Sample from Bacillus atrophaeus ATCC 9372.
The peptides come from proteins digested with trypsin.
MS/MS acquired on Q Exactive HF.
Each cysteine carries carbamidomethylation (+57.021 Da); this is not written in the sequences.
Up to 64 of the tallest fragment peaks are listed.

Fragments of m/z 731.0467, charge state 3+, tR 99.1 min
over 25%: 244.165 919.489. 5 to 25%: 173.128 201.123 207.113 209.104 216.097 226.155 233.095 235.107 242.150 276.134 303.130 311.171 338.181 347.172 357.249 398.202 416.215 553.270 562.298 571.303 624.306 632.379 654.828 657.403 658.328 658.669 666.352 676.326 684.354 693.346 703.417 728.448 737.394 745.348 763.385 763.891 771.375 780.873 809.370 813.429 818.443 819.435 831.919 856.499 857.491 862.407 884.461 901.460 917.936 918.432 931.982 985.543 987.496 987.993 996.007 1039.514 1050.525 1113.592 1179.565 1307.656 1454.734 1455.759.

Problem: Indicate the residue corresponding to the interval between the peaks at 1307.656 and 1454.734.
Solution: For a gap of 147.078, the match is phenylalanine (F), with residue mass 147.068.

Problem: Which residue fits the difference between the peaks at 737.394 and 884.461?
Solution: Peak-to-peak difference 147.067; matches phenylalanine (F), residue mass 147.068.

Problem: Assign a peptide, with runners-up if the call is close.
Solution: LSQSLHAFKEMTDAFQLPK (99%)

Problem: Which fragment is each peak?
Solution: 244.165 y2 | 357.249 y3 | 632.379 y5 | 703.417 y6 | 818.443 y7 | 919.489 y8 | 1050.525 y9 | 1179.565 y10 | 1307.656 y11 | 1454.734 y12 | 763.385 y13 2+ | 831.919 y14 2+ | 931.982 y16 2+ | 996.007 y17 2+ | 1039.514 y18 2+ | 693.346 y18 3+ | 201.123 b2 | 416.215 b4 | 666.352 b6 | 737.394 b7 | 884.461 b8 | 571.303 b10 2+ | 917.936 b16 2+ | 226.155 y2-H2O | 987.496 y17-NH3 2+ | 311.171 b3-H2O | 398.202 b4-H2O | 562.298 b10-H2O 2+ | 771.375 b14-H2O 2+ | 173.128 a2 | 209.104 HA internal | 216.097 SQ internal | 233.095 MT internal | 242.150 QL internal | 276.134 FQ internal | 303.130 SQS internal | 338.181 SLH internal | 347.172 AFQ internal | 763.891 y13 2+ isotope | 918.432 b16 2+ isotope | 987.993 y17-NH3 2+ isotope